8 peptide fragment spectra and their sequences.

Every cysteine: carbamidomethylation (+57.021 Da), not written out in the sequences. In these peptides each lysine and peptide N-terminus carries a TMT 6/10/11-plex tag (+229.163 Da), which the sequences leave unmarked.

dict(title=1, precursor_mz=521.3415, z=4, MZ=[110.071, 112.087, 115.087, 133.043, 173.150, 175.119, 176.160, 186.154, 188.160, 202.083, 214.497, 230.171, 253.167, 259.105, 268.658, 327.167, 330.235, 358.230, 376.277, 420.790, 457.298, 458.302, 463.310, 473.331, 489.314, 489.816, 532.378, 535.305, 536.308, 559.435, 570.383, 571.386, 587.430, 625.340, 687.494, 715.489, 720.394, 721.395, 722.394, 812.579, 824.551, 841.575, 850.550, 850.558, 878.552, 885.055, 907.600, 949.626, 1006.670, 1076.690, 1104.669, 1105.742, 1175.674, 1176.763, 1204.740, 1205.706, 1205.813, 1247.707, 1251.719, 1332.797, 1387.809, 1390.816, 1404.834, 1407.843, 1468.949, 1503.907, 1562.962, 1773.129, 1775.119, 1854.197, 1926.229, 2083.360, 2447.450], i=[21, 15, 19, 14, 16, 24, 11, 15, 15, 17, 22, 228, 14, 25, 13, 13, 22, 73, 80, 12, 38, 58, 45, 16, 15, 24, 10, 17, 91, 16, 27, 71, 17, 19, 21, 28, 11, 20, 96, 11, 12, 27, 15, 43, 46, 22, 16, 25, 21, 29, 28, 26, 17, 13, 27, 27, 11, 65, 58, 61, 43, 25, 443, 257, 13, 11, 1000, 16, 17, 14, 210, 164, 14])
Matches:
#1 KQYVVVSSKK - highly likely, 90%
Chemical formula: C85[13C]16H172N18[15N]4O23; Monoisotopic mass: 2081.3384 Da; Protein match: Rho-associated protein kinase 1 (ROCK1, Q13464); Order not shown by the fragments: S7-K9
Fragment assignments:
  230.171 intact tag
  376.277 y1
  1332.797 b8-NH3
  878.552 b3
  850.558 a3
  1076.690 b5
  715.489 b2
  1105.742 y6
  1006.670 y5
  687.494 a2
  587.430 b1
  559.435 a1
  907.600 y4
  489.314 b4++

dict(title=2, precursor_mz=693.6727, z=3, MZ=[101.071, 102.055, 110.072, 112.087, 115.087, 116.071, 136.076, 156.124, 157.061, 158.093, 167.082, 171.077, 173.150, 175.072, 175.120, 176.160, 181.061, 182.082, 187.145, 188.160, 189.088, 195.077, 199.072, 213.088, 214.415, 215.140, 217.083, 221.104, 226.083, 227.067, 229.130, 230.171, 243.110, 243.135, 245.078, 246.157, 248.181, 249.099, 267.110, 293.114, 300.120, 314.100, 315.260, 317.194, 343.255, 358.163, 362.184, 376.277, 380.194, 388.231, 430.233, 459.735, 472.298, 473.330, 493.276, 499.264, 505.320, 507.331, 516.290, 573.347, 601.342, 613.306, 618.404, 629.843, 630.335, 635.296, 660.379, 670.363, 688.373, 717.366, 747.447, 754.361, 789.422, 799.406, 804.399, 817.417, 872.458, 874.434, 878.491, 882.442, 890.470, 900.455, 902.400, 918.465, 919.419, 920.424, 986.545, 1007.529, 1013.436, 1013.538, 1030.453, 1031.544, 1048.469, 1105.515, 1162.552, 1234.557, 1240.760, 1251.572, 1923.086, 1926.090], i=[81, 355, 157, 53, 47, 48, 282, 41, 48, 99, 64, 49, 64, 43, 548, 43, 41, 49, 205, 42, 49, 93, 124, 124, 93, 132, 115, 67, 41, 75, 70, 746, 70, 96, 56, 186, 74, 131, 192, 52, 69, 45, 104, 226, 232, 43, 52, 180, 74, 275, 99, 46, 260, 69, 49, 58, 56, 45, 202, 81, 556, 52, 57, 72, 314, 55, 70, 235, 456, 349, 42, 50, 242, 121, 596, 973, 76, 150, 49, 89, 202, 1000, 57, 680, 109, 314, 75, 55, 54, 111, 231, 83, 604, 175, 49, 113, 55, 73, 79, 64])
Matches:
#1 IEESETIEDSSNQAAAR - almost certain, 99%
Chemical formula: C81[13C]4H140N23[15N]O36; Monoisotopic mass: 2077.9967 Da; Protein match: Oxidation resistance protein 1 (OXR1, Q8N573); Order not shown by the fragments: none
Fragment assignments:
  900.455 b6-H2O
  817.417 b5
  230.171 intact tag
  918.465 b6
  1048.469 y10
  804.399 y8
  601.342 b3
  175.120 y1
  688.373 b4
  102.055 imm(E)
  717.366 y7
  630.335 y6
  388.231 y4
  472.298 b2
  789.422 a5
  670.363 b4-H2O
  343.255 b1
  1030.453 y10-H2O
  317.194 y3
  187.145 internal TI-CO
  516.290 y5
  890.470 a6
  246.157 y2
  215.140 internal TI
  199.072 internal ES-H2O
  799.406 b5-H2O
  217.083 internal ES
  1013.538 b7-H2O
  919.419 y9
  315.260 a1
  158.093 y1-NH3
  243.135 internal IE
  1031.544 b7
  101.071 imm(Q)
  573.347 a3
  227.067 internal ED-H2O
  229.130 y2-NH3
  243.110 internal NQ
  660.379 a4
  499.264 y5-NH3
  902.400 y9-NH3
  245.078 internal ED
  112.087 imm(R-NH3)
  613.306 y6-NH3
  189.088 internal ES-CO
  157.061 internal SS-H2O
  175.072 internal SS
  358.163 internal IED

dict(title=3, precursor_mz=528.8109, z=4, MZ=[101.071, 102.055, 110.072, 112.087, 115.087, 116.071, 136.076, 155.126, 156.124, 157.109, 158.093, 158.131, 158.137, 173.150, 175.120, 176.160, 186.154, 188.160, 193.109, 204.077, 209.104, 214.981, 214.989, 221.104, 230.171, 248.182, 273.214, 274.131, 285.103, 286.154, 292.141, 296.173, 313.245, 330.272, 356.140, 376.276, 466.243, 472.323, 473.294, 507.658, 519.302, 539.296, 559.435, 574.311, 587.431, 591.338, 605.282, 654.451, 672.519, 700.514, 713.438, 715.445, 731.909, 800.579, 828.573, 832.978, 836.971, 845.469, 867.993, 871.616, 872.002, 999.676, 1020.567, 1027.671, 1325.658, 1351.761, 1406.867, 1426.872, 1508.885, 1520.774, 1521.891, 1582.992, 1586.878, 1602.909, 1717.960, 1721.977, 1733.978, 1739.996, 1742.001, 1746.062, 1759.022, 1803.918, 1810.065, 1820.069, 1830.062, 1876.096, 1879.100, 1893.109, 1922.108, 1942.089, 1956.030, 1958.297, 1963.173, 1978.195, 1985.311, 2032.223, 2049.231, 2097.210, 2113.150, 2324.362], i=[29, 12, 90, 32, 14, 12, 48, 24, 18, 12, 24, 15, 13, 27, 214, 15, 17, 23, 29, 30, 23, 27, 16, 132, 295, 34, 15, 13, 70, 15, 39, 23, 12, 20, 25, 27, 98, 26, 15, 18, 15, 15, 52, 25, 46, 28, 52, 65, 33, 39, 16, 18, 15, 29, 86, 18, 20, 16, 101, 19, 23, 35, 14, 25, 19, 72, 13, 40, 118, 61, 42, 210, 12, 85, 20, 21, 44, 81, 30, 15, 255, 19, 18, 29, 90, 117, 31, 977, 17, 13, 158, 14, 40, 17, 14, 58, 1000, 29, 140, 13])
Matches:
#1 KLQAQM[Oxidation]KDYQR - highly likely, 90%
Chemical formula: C84[13C]12H161N22[15N]3O25S; Monoisotopic mass: 2111.2130 Da; Protein match: Myosin-10 (MYH10, P35580); Order not shown by the fragments: A4-Q5, M6-D8
Fragment assignments:
  230.171 intact tag
  175.120 y1
  1582.992 b8-CH4SO
  466.243 y3
  828.573 b3
  559.435 a1
  136.076 imm(Y)
  587.431 b1
  700.514 b2
  999.676 a5
  672.519 a2
  112.087 imm(R-NH3)
  101.071 imm(Q)
  800.579 a3
  1027.671 b5
  158.093 y1-NH3
  1810.065 b9
  1746.062 b9-CH4SO
  286.154 y2-NH3
  157.109 y1-H2O

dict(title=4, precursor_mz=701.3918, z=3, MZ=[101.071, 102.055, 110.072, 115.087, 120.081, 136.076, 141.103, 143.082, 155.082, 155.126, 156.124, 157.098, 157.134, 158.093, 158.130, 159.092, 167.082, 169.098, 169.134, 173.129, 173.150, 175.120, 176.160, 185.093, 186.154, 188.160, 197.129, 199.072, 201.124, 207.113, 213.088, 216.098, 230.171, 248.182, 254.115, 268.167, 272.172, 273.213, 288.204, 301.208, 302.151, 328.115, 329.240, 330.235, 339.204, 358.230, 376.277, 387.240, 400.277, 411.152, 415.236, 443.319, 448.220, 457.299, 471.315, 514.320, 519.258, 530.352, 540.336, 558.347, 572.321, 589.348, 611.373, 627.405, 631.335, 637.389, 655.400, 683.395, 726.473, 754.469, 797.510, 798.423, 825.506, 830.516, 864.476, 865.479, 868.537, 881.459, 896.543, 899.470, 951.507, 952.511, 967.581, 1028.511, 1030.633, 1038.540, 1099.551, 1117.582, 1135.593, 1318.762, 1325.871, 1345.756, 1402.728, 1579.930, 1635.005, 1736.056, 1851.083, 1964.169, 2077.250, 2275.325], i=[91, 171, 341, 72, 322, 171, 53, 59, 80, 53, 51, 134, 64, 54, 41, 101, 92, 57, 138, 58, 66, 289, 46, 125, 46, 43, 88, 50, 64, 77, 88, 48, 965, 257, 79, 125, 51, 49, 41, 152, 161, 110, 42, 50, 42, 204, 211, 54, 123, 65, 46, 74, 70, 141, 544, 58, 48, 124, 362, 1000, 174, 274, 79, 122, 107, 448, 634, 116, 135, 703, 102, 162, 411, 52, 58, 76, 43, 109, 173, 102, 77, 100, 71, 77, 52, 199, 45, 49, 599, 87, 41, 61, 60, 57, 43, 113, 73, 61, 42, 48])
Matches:
#1 AVGTPVAAAPSSGFAPGFLR - almost certain, 99%
Chemical formula: C94[13C]4H153N24[15N]O26; Monoisotopic mass: 2101.1523 Da; Protein match: mRNA decay activator protein ZFP36L2 (ZFP36L2, P47974); Order not shown by the fragments: G13-A15, P16-F18
Fragment assignments:
  558.347 b4
  230.171 intact tag
  754.469 b6
  655.400 b5
  1135.593 y11
  637.389 b5-H2O
  825.506 b7
  540.336 b4-H2O
  120.081 imm(F)
  175.120 y1
  589.348 y5
  1038.540 y10
  572.321 y5-NH3
  896.543 b8
  302.151 internal PGF
  301.208 b1
  457.299 b3
  169.134 internal PV-CO
  726.473 a6
  157.098 internal VG
  268.167 internal PVA
  185.093 internal PS
  530.352 a4
  400.277 b2
  627.405 a5
  797.510 a7
  167.082 internal PS-H2O
  197.129 internal PV
  155.082 internal PG
  951.507 y9
  115.087 internal AA-CO
  967.581 b9
  143.082 internal AA
  864.476 y8
  169.098 internal AP
  158.093 y1-NH3
  141.103 internal AP-CO
  1117.582 y11-H2O
  273.213 a1
  415.236 internal PGFL
  339.204 internal PVAA
  288.204 y2

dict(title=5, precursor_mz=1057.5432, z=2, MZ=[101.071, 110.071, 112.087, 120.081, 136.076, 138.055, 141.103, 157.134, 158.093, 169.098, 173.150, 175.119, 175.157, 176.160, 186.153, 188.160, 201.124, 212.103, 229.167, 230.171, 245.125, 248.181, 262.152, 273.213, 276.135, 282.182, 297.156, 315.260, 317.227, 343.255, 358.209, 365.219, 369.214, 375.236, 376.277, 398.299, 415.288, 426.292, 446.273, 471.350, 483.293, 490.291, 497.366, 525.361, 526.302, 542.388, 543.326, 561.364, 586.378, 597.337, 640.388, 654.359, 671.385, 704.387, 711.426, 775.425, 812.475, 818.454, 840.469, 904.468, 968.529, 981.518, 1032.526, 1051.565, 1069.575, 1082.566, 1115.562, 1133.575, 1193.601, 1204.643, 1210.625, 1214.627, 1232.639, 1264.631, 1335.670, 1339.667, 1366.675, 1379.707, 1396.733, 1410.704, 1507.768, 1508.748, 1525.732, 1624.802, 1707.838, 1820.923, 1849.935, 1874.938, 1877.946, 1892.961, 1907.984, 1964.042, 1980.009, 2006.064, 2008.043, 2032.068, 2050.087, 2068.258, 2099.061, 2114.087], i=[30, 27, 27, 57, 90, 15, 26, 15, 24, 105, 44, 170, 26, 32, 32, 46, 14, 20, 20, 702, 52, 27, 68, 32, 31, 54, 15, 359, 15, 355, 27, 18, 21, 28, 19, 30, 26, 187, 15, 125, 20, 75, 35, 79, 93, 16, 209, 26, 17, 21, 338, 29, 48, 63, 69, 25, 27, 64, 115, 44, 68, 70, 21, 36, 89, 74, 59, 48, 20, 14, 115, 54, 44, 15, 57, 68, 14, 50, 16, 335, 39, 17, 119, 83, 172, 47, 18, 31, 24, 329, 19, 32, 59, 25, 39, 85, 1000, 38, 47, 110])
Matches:
#1 LM[Oxidation]VDAEQTYFQPAISR - almost certain, 99%
Chemical formula: C91[13C]4H149N22[15N]O29S; Monoisotopic mass: 2113.0717 Da; Protein match: Proline dehydrogenase 1, mitochondrial (PRODH, O43272); Order not shown by the fragments: none
Fragment assignments:
  230.171 intact tag
  315.260 a1
  343.255 b1
  640.388 b4-CH4SO
  1410.704 y12
  543.326 y5
  426.292 b2-CH4SO
  1707.838 y15-CH4SO
  175.119 y1
  1525.732 y13
  1210.625 y10
  840.469 b6-CH4SO
  2114.087 prec
  526.302 y5-NH3
  136.076 imm(Y)
  1069.575 b8-CH4SO
  1624.802 y14
  525.361 b3-CH4SO
  490.291 b2
  1082.566 y9
  981.518 y8
  711.426 b5-CH4SO
  262.152 y2
  1339.667 y11
  968.529 b7-CH4SO
  818.454 y7
  704.387 b4
  1115.562 b8-H2O
  120.081 imm(F)
  282.182 internal PAI
  245.125 y2-NH3
  1379.707 b10-CH4SO
  671.385 y6
  1133.575 b8
  904.468 b6
  1232.639 b9-CH4SO
  1507.768 b11-CH4SO
  101.071 imm(Q)
  654.359 y6-NH3
  375.236 y3
  112.087 imm(R-NH3)
  358.209 y3-NH3
  561.364 a3
  775.425 b5
  158.093 y1-NH3
  369.214 internal PAIS
  1032.526 b7
  1193.601 y10-NH3
  446.273 y4
  297.156 internal QPA

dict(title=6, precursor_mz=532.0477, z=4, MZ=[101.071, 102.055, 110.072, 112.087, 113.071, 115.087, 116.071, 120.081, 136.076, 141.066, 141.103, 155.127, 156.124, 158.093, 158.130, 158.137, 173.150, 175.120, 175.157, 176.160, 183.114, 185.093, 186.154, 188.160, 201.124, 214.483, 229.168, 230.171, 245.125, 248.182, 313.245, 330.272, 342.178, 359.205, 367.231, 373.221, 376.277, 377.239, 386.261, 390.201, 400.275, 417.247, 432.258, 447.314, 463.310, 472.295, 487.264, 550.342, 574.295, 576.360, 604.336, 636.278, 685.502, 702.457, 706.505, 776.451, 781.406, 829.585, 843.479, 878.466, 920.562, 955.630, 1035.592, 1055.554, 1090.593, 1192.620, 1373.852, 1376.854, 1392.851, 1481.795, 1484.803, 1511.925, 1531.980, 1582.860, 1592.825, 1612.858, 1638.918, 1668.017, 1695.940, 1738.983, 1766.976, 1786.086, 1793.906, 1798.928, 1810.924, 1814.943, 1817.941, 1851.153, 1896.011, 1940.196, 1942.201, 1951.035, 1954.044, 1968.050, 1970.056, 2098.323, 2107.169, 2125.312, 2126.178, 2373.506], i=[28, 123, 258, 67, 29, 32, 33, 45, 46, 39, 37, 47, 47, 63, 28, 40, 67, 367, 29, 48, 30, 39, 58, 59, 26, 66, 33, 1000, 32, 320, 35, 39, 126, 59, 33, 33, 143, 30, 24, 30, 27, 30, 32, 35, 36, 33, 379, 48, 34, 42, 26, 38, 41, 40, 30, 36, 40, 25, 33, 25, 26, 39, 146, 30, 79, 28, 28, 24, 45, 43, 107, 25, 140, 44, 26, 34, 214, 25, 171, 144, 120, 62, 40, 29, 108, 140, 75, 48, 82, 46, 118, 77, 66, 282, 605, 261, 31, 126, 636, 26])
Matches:
#1 FKGEDKMDGAPSR - almost certain, 99%
Chemical formula: C84[13C]12H156N21[15N]3O27S; Monoisotopic mass: 2124.1606 Da; Protein match: Polypyrimidine tract-binding protein 2 (PTBP2, Q9UKA9); Order not shown by the fragments: K2-E4, M7-D8, P11-S12
Fragment assignments:
  230.171 intact tag
  487.264 y5
  175.120 y1
  1638.918 b8
  1695.940 b9
  1035.592 b5
  1738.983 a10
  342.178 y3-NH3
  102.055 imm(E)
  1766.976 b10
  1090.593 y8
  112.087 imm(R-NH3)
  158.093 y1-NH3
  359.205 y3
  1392.851 b6
  120.081 imm(F)
  245.125 y2-NH3
  706.505 a2
  377.239 b1
  920.562 b4
  604.336 internal DKM

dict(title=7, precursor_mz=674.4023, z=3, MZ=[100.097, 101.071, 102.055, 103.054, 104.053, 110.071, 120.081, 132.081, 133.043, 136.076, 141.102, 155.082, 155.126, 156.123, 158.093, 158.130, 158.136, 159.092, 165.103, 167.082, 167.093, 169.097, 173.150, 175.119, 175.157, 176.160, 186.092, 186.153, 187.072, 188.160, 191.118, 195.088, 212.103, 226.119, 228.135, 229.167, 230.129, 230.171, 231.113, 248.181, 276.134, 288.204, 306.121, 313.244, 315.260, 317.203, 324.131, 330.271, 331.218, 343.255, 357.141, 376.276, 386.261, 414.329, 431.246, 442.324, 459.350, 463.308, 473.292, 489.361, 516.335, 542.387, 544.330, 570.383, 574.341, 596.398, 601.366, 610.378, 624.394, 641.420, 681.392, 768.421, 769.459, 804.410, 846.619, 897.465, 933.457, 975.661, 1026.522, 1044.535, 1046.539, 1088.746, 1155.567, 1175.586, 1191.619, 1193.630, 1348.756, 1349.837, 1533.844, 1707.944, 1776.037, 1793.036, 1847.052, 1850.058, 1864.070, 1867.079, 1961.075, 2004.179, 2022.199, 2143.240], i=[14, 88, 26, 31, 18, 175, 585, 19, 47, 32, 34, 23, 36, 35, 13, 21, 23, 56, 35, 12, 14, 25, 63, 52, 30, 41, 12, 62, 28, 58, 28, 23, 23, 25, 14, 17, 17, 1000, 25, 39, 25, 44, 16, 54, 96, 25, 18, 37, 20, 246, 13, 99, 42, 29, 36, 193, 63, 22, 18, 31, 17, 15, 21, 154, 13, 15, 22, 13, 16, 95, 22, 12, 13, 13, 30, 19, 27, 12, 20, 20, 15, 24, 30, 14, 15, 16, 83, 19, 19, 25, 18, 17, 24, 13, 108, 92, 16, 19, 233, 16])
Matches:
#1 SNLEMEIEKLK - highly likely, 90%
Chemical formula: C81[13C]12H160N17[15N]3O26S; Monoisotopic mass: 2020.1847 Da; Protein match: CD2-associated protein (CD2AP, Q9Y5K6); Order not shown by the fragments: E4-M5
Fragment assignments:
  230.171 intact tag
  376.276 y1
  431.246 b2
  489.361 y2
  846.619 y3
  933.457 b6
  102.055 imm(E)
  317.203 b1
  1088.746 y5
  544.330 b3
  104.053 imm(M)
  516.335 a3
  1046.539 b7
  1175.586 b8
  804.410 b5
  975.661 y4

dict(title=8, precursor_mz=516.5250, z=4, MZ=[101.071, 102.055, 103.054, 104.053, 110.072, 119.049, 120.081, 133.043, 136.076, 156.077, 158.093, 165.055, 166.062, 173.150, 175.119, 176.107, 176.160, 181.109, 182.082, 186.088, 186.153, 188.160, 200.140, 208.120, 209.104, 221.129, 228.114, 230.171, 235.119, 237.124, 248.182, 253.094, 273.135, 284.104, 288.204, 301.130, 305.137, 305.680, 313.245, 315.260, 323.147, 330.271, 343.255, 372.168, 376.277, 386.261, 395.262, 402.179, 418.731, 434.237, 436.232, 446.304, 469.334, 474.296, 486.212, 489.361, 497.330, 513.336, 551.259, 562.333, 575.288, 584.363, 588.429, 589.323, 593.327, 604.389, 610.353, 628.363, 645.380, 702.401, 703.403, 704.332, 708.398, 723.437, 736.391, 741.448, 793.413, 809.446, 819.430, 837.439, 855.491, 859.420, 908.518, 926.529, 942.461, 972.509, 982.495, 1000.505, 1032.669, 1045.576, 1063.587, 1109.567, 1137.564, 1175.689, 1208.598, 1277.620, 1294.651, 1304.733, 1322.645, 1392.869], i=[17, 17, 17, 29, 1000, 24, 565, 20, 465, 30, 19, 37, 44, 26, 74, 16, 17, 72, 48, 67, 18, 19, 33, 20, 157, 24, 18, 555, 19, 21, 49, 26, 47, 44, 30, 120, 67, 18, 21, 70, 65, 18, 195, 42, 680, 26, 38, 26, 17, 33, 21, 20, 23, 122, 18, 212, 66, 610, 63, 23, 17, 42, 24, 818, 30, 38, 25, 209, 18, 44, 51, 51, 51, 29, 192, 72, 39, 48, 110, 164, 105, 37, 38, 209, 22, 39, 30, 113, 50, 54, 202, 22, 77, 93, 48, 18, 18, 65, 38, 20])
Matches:
#1 LMDFTYHANIDHK - almost certain, 99%
Chemical formula: C88[13C]8H145N21[15N]2O25S; Monoisotopic mass: 2062.0712 Da; Protein match: Zinc finger CCCH domain-containing protein 7A (ZC3H7A, Q8IWR0); Order not shown by the fragments: none
Fragment assignments:
  110.072 imm(H)
  589.323 b3
  376.277 y1
  513.336 y2
  120.081 imm(F)
  230.171 intact tag
  136.076 imm(Y)
  926.529 y6
  628.363 y3
  1063.587 y7
  343.255 b1
  736.391 b4
  837.439 b5
  209.104 internal HA
  474.296 b2
  301.130 internal YH
  1000.505 b6
  819.430 b5-H2O
  855.491 y5
  1137.564 b7
  741.448 y4
  181.109 internal HA-CO
  315.260 a1
  186.088 internal AN
  323.147 internal HAN
  1045.576 y7-H2O
  708.398 a4
  1208.598 b8
  809.446 a5
  273.135 internal YH-CO
  372.168 internal YHA
  972.509 a6
  1322.645 b9
  908.518 y6-H2O
  982.495 b6-H2O
  104.053 imm(M)
  723.437 y4-H2O
  253.094 internal DH
  402.179 internal TYH
  610.353 y3-H2O
  1109.567 a7
  436.232 internal HANI
  446.304 a2
  158.093 internal AN-CO
  486.212 internal YHAN
  1294.651 a9
  305.680 y3-H2O++

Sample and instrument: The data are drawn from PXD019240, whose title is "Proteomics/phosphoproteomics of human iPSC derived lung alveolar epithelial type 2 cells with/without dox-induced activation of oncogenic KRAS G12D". Organism(s): Homo sapiens. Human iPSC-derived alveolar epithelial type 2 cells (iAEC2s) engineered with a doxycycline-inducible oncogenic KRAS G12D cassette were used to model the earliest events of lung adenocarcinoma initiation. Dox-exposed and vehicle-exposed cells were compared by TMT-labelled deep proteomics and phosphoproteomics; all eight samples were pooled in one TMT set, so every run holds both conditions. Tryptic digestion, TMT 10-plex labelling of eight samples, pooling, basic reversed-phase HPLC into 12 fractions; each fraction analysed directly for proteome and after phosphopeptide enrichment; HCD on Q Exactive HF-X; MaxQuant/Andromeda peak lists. The enzyme used for digestion was trypsin. The measurements were made on Q Exactive HF-X. The software merged each recognised isotope cluster into one peak at charge 1.